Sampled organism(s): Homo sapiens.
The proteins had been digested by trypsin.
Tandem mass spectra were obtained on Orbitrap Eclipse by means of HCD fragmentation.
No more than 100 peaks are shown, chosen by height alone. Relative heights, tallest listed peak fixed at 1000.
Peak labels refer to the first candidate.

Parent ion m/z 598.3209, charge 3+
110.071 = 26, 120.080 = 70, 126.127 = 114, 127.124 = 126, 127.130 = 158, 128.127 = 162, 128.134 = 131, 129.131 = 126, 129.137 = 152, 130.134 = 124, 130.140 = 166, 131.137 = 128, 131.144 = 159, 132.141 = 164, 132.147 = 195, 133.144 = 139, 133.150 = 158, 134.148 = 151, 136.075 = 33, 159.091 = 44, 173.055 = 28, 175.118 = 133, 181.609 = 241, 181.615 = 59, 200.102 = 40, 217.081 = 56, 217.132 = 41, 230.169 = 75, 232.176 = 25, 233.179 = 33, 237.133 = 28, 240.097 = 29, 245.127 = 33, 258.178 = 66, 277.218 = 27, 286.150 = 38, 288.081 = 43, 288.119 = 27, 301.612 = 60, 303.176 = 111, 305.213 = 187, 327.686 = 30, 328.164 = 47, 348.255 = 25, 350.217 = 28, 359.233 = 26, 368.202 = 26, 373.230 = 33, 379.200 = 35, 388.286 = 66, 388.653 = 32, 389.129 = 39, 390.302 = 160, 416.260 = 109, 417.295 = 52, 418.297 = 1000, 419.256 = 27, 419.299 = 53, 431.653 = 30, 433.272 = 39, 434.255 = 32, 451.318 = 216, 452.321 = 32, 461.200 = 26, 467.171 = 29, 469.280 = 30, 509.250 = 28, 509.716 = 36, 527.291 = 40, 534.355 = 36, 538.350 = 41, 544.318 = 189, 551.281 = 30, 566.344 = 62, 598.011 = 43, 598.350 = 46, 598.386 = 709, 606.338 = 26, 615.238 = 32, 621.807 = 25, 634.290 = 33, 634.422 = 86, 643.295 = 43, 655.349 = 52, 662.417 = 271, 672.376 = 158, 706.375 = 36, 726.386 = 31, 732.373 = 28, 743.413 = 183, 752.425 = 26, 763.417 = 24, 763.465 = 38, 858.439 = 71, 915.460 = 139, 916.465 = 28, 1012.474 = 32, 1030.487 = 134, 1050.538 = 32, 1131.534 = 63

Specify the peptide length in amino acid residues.
13 residues in total.

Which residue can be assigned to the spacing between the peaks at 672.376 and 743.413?
Measured gap 71.037 versus residue mass 71.037: a match to alanine (A).

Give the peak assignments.
* 175.118 = y1
* 303.176 = y2
* 416.260 = y3
* 544.318 = y4
* 672.376 = y5
* 743.413 = y6
* 858.439 = y7
* 915.460 = y8
* 1030.487 = y9
* 1131.534 = y10
* 418.297 = b1
* 662.417 = b3
* 763.465 = b4
* 1050.538 = b7
* 286.150 = y2-NH3
* 527.291 = y4-NH3
* 655.349 = y5-NH3
* 726.386 = y6-NH3
* 1012.474 = y9-H2O
* 390.302 = a1
* 634.422 = a3
* 173.055 = DG internal
* 200.102 = AQ internal
* 217.081 = TD internal
* 217.132 = PF-CO internal
* 245.127 = PF internal
* 288.081 = DGD internal
* 389.129 = TDGD internal
* 461.200 = PFTD internal
* 120.080 = Imm-F
* 305.213 = whole tag
* 126.127 = reporter
* 127.124 = reporter
* 127.130 = reporter
* 128.127 = reporter
* 128.134 = reporter
* 129.131 = reporter
* 129.137 = reporter
* 130.134 = reporter
* 130.140 = reporter
* 131.137 = reporter
* 131.144 = reporter
* 132.141 = reporter
* 132.147 = reporter
* 133.144 = reporter
* 133.150 = reporter
* 134.148 = reporter
* 419.299 = b1 13C
* 916.465 = y8 13C

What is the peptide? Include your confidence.
(tmtpro)-LPFTDGDAQQLQR (almost certain, 99%)

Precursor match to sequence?
Theory gives m/z 598.3219; the error is then -1.7 ppm.

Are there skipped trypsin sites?
None present.

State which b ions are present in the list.
b1, b3, b4 and b7.